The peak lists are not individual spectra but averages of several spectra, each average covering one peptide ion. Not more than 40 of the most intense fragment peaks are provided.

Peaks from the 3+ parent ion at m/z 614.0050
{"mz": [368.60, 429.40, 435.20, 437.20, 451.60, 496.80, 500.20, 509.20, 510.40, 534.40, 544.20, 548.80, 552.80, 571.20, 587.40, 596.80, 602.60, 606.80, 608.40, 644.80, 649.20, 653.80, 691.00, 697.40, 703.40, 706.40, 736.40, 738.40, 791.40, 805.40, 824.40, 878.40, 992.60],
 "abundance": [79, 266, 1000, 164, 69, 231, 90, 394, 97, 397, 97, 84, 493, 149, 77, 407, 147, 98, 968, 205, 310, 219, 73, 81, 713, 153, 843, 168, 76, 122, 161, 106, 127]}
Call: FPALPPLSPALSDVPYR (90%)
Mods: none
Elemental formula: C88H134N20O23
Explained intensity: 79%
Order taken from the database: F1-L4, P5-S8, P9-S12, P15-R17
Fragment annotation:
m/z 435.20: y3
m/z 608.40: precursor-18(3+)
m/z 736.40: y6 or b7
m/z 703.40: b14(2+)
m/z 552.80: y10(2+) or b11(2+)
m/z 596.80: b12(2+)
m/z 534.40: y4
m/z 509.20: y9(2+)
m/z 649.20: y5
m/z 429.40: b4
m/z 653.80: b13(2+)
m/z 644.80: b13-18(2+)
m/z 824.40: b16-18(2+)
m/z 706.40: y13(2+)
m/z 805.40: b8-18
m/z 697.40: y13-18(2+)
m/z 587.40: b12-18(2+)

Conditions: Source organism: Danio rerio. Fragmentation: CID. The fragment scans are low resolution (about ±0.5 m/z).